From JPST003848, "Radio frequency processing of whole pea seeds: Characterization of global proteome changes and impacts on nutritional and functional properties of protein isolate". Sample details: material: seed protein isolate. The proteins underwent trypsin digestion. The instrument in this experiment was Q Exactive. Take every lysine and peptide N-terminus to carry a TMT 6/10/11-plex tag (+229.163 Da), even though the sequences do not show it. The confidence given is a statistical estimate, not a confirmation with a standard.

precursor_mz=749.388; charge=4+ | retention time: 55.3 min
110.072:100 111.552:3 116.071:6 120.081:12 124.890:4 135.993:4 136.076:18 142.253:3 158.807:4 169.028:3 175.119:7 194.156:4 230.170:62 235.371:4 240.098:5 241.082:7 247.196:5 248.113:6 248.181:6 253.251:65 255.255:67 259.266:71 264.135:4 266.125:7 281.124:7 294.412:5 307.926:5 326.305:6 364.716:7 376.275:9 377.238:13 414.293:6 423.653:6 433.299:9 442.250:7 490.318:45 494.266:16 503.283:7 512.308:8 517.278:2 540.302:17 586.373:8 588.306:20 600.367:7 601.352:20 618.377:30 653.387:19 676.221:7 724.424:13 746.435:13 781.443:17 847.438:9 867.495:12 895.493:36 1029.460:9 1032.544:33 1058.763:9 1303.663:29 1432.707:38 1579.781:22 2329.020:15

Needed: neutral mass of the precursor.
Result 2993.523 Da; calc: (m/z − 1.00728) × 4.

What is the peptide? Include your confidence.
FYLAGNHE[Methyl]QEFLQYQHQQGGK
Confidence: 90%

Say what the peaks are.
110.072,imm(H)
120.081,imm(F)
136.076,imm(Y)
230.170,whole tag
266.125,int QH
281.124,int HE[Methyl]
376.275,y1
377.238,b1
433.299,y2
442.250,y6++
490.318,y3
512.308,a2
540.302,b2
588.306,b8++
600.367,y4-H2O
601.352,y4-NH3
618.377,y4
653.387,b3
724.424,b4
746.435,y5
781.443,b5
867.495,a6
895.493,b6
1032.544,b7
1303.663,b9
1432.707,b10
1579.781,b11

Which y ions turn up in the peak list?
y1, y2, y3, y4, y5 and y6.